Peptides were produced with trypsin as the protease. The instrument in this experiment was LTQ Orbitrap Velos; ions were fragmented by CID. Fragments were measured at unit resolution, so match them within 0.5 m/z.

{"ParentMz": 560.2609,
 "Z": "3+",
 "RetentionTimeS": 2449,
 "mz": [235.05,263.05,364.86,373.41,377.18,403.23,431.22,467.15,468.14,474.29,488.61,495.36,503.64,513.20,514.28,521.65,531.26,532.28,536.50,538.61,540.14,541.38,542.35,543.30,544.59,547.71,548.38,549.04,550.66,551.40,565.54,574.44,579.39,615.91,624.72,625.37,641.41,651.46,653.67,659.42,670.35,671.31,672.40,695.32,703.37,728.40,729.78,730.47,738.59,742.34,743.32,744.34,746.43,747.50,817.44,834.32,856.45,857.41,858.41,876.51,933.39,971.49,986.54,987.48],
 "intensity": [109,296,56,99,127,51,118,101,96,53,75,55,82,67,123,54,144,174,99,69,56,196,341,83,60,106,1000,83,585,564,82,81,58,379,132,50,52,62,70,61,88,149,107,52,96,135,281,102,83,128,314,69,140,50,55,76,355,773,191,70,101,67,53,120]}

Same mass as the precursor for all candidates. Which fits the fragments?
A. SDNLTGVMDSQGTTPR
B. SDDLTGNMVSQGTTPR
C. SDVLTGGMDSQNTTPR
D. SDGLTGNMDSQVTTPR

B

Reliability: very strong, 99%
Matched peaks:
- 373.41: y3
- 403.23: a4
- 431.22: b4
- 467.15: b9^2
- 474.29: y4
- 514.28: b5-H2O or y5-NH3
- 531.26: y5
- 532.28: b5
- 574.44: y11^2
- 615.91: y12-H2O^2
- 624.72: y12^2
- 641.41: y6-H2O
- 659.42: y6
- 695.32: b14-H2O^2
- 703.37: b7
- 728.40: y7-H2O
- 746.43: y7
- 747.50: y7 isotope
- 834.32: b8
- 933.39: b9